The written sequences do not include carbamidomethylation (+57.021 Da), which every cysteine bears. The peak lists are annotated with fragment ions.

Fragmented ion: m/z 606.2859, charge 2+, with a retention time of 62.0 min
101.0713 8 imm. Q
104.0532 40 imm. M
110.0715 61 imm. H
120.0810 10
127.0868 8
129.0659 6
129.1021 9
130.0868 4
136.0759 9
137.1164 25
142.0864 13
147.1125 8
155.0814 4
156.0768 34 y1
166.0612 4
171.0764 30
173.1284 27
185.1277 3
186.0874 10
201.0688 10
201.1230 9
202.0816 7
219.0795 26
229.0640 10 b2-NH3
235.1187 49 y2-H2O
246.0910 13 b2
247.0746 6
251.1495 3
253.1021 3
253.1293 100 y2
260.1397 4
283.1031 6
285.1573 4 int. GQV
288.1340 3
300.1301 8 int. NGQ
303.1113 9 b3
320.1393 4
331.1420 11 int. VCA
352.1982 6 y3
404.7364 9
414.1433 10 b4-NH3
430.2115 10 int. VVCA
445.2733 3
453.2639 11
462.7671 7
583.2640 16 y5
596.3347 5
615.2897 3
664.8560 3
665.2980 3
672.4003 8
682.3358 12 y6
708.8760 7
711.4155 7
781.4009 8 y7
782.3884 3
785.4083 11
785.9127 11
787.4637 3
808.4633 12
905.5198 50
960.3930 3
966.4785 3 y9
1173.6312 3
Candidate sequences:
  MNGQVVCAVPH (0.99)
PTMs: only the fixed ones
Elemental formula: C50H82N16O15S2
Calculated monoisotopic mass: 1210.5587 Da
Backbone bonds with an ion: 8 of 10
Source protein: Cold shock domain-containing protein E1 (CSDE1, O75534)
Protein positions: 100-110

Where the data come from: Species sampled: Homo sapiens. Note that fragmentation was by HCD.